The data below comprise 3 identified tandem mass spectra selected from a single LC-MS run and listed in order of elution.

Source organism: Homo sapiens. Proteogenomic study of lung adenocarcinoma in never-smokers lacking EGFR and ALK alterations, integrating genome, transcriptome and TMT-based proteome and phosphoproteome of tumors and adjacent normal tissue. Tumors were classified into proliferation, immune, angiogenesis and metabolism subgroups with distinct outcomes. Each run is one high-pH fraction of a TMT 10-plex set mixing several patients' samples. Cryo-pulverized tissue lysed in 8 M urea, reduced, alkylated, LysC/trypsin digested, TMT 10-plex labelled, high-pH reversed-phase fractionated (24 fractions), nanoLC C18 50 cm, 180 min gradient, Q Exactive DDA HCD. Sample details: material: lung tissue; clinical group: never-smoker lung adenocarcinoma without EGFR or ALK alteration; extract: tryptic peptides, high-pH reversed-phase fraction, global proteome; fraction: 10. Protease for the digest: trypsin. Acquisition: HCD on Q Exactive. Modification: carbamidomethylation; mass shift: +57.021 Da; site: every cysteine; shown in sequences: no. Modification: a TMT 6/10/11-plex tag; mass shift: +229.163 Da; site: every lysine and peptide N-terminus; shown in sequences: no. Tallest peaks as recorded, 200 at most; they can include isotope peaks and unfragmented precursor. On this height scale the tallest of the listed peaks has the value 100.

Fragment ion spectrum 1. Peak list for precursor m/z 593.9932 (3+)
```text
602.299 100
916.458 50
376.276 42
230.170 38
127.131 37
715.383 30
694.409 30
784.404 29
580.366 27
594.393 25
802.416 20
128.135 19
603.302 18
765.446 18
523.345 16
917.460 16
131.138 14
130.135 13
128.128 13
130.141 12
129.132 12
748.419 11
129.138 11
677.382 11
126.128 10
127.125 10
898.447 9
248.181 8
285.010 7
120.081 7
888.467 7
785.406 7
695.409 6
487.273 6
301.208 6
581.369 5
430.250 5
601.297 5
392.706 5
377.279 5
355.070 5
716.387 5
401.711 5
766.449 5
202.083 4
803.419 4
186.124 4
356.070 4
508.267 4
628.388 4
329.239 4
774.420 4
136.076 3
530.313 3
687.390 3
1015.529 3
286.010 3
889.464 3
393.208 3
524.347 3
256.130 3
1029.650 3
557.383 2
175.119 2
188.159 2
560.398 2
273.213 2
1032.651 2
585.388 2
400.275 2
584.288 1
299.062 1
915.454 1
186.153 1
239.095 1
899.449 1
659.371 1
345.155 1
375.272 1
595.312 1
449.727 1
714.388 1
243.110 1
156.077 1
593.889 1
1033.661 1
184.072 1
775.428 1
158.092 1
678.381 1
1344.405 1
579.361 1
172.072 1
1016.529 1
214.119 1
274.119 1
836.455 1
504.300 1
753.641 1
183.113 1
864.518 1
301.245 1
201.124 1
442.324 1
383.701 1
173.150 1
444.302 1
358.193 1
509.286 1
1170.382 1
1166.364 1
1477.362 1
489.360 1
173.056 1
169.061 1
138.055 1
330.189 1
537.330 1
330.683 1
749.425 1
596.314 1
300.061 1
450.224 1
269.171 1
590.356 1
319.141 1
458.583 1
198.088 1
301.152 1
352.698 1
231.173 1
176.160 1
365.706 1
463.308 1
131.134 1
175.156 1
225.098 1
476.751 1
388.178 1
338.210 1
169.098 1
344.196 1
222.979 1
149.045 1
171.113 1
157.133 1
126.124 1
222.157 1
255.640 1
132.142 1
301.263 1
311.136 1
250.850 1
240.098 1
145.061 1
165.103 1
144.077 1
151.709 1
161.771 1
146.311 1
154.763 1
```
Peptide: AEGDISNVANGFK
Probability correct: 0.99
Share of listed intensity explained: 81% | Backbone bonds with an ion: 12 of 12
Ion assignments:
- 602.299: b4
- 916.458: b7
- 376.276: y1
- 230.170: intact tag
- 127.131: reporter
- 715.383: b5
- 694.409: y4
- 784.404: b6-H2O
- 580.366: y3
- 802.416: b6
- 128.135: reporter
- 603.302: b4+i
- 765.446: y5
- 523.345: y2
- 917.460: b7+i
- 131.138: reporter
- 130.135: reporter
- 128.128: reporter
- 130.141: reporter
- 129.132: reporter
- 748.419: y5-NH3
- 129.138: reporter
- 677.382: y4-NH3
- 126.128: reporter
- 127.125: reporter
- 898.447: b7-H2O
- 120.081: F immonium
- 888.467: a7
- 785.406: b6-H2O+i
- 695.409: y4+i
- 487.273: b3
- 301.208: b1
- 581.369: y3+i
- 430.250: b2
- 377.279: y1+i
- 716.387: b5+i
- 766.449: y5+i
- 202.083: int(SN)
- 803.419: b6+i
- 186.124: int(NV-CO)
- 774.420: a6
- 687.390: a5
- 1015.529: b8
- 889.464: a7+i
- 524.347: y2+i
- 273.213: a1
- 584.288: b4-H2O
- 899.449: b7-H2O+i
- 243.110: int(ANG)
- 184.072: int(SN-H2O)
- 775.428: a6+i
- 678.381: y4-NH3+i
- 172.072: int(NG)
- 1016.529: b8+i
- 214.119: int(NV)
- 183.113: int(IS-H2O)
- 864.518: y6
- 201.124: int(IS)
- 173.056: int(GD)
- 749.425: y5-NH3+i
- 319.141: int(NGF)
- 301.152: int(SNV)
- 231.173: intact tag+i
- 131.134: reporter
- 171.113: int(VA)
- 126.124: reporter
- 132.142: reporter+i
- 145.061: int(GD-CO)
- 144.077: int(NG-CO)

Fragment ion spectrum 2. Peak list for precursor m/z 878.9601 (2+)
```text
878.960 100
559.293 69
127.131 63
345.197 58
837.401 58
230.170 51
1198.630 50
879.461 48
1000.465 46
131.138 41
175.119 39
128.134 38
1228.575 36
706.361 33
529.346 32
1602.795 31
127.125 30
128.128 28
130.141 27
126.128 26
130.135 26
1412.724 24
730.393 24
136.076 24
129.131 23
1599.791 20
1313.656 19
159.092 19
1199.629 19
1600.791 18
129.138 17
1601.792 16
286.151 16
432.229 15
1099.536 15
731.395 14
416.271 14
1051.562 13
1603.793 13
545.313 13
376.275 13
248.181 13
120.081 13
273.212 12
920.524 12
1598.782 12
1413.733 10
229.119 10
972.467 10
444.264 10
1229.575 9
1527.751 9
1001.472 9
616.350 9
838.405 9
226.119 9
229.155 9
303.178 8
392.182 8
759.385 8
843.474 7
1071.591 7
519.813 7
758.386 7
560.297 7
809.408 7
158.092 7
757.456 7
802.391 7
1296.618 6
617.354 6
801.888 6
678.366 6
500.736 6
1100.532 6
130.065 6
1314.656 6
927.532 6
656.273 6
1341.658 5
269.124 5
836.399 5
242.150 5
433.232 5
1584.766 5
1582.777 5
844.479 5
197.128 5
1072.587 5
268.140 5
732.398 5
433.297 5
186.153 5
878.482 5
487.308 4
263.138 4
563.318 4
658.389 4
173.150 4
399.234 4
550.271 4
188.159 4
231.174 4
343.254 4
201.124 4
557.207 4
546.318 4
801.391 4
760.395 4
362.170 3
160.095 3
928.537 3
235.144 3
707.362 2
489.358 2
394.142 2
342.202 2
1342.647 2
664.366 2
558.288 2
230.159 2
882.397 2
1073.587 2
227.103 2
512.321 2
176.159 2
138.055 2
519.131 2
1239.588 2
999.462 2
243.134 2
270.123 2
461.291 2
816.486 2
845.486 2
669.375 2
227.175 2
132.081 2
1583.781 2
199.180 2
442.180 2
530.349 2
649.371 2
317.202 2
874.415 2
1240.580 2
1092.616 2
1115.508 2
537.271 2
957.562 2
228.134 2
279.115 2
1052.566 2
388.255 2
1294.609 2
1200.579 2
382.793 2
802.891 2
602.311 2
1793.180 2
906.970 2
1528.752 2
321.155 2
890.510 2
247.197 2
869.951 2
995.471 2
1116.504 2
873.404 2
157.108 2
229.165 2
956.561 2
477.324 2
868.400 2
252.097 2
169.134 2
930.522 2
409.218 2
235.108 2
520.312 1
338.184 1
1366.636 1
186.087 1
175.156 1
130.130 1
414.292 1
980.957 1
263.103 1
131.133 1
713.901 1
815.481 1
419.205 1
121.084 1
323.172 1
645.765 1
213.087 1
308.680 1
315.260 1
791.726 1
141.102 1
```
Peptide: DVDFMYVELIQR
Probability correct: 0.99
Share of listed intensity explained: 70% | Backbone bonds with an ion: 11 of 11
Ion assignments:
- 878.960: parent(2+)
- 559.293: b3
- 127.131: reporter
- 345.197: b1
- 837.401: b5
- 230.170: intact tag
- 1198.630: y9
- 879.461: parent(2+)+i
- 1000.465: b6
- 131.138: reporter
- 175.119: y1
- 128.134: reporter
- 1228.575: b8
- 706.361: b4
- 529.346: y4
- 127.125: reporter
- 128.128: reporter
- 130.141: reporter
- 126.128: reporter
- 130.135: reporter
- 1412.724: y11
- 136.076: Y immonium
- 129.131: reporter
- 1313.656: y10
- 1199.629: y9+i
- 129.138: reporter
- 286.151: y2-NH3
- 1099.536: b7
- 416.271: a2
- 1051.562: y8
- 120.081: F immonium
- 920.524: y7
- 1413.733: y11+i
- 229.119: int(VE)
- 972.467: a6
- 444.264: b2
- 1229.575: b8+i
- 1001.472: b6+i
- 838.405: b5+i
- 303.178: y2
- 392.182: int(YVE)
- 560.297: b3+i
- 809.408: a5
- 158.092: y1-NH3
- 757.456: y6
- 1296.618: y10-NH3
- 678.366: a4
- 1100.532: b7+i
- 1314.656: y10+i
- 1341.658: b9
- 242.150: int(IQ)
- 263.138: int(YV)
- 658.389: y5
- 399.234: y3-NH3
- 231.174: intact tag+i
- 201.124: int(VE-CO)
- 557.207: int(DFMY)
- 362.170: int(VDF)
- 235.144: int(YV-CO)
- 707.362: b4+i
- 394.142: int(DFM)
- 342.202: int(VEL)
- 512.321: y4-NH3
- 243.134: int(EL)
- 227.175: int(LI)
- 199.180: int(LI-CO)
- 442.180: int(FMY)
- 530.349: y4+i
- 317.202: a1
- 279.115: int(FM)
- 1052.566: y8+i
- 1200.579: a8
- 869.951: parent-H2O(2+)
- 157.108: y1-H2O
- 235.108: int(DF-CO)
- 130.130: reporter
- 263.103: int(DF)
- 131.133: reporter
- 121.084: F immonium+i

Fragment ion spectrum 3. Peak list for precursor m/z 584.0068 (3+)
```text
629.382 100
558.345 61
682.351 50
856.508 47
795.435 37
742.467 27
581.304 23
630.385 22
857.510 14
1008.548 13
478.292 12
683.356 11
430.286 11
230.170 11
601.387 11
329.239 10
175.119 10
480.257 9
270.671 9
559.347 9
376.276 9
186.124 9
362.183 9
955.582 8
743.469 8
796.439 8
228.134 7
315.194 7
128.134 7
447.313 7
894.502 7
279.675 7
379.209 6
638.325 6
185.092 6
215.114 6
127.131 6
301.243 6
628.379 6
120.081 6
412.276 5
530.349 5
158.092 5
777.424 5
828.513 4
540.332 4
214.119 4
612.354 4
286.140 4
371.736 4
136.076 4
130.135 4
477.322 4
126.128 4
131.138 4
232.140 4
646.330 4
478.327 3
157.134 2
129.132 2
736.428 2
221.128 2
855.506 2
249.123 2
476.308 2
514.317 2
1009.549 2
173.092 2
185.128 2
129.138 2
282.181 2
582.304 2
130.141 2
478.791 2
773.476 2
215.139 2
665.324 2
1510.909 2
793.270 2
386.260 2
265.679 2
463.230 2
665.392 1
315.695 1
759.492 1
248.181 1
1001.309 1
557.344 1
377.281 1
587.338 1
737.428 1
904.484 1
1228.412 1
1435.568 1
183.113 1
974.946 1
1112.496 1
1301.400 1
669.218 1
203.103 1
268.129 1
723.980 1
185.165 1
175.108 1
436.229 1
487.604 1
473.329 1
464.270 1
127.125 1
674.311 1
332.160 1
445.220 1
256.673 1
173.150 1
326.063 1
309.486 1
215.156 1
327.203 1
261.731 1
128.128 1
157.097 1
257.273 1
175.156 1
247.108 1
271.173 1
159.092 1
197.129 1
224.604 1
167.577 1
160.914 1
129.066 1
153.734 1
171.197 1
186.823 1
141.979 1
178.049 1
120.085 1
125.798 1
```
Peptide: VTQALNVLTTTFGR
Probability correct: 0.99
Share of listed intensity explained: 80% | Backbone bonds with an ion: 13 of 13
Ion assignments:
- 629.382: b4
- 558.345: b3
- 682.351: y6
- 856.508: b6
- 795.435: y7
- 742.467: b5
- 581.304: y5
- 630.385: b4+i
- 857.510: b6+i
- 1008.548: y9
- 683.356: y6+i
- 430.286: b2
- 230.170: intact tag
- 601.387: a4
- 329.239: b1
- 175.119: y1
- 480.257: y4
- 559.347: b3+i
- 186.124: int(NV-CO)
- 362.183: y3-NH3
- 955.582: b7
- 743.469: b5+i
- 796.439: y7+i
- 228.134: int(LN)
- 128.134: reporter
- 894.502: y8
- 379.209: y3
- 185.092: int(TT-H2O)
- 215.114: y2-NH3
- 127.131: reporter
- 301.243: a1
- 120.081: F immonium
- 412.276: b2-H2O
- 530.349: a3
- 158.092: y1-NH3
- 777.424: y7-H2O
- 828.513: a6
- 540.332: b3-H2O
- 214.119: int(NV)
- 612.354: b4-NH3
- 130.135: reporter
- 126.128: reporter
- 131.138: reporter
- 232.140: y2
- 157.134: int(AL-CO)
- 129.132: reporter
- 221.128: int(TF-CO)
- 249.123: int(TF)
- 1009.549: y9+i
- 185.128: int(AL)
- 129.138: reporter
- 582.304: y5+i
- 130.141: reporter
- 215.139: int(LT)
- 665.324: y6-NH3
- 463.230: y4-NH3
- 203.103: int(TT)
- 175.108: int(TT-CO)
- 127.125: reporter
- 327.203: int(LNV)
- 128.128: reporter
- 197.129: int(LT-H2O)